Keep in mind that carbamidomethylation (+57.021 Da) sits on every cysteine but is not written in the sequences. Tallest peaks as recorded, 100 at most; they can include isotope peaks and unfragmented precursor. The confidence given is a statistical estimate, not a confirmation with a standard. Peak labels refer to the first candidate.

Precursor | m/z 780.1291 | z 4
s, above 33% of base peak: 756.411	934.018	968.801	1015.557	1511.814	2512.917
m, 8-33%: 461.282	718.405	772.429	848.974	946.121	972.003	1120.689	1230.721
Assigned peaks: 1015.56 is y19++; 968.80 is y27+++; 934.02 is y18++; 756.41 is y14++; 1511.81 is y14; 772.43 is y8; 848.97 is y16++
Rank 1: NVADDDDDEVYGLGKPQKEEKPVDAATAK [60%]

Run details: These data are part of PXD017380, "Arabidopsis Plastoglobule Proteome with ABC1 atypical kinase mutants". organism=Arabidopsis thaliana. Digestion protease: trypsin. Spectrometer: Q Exactive.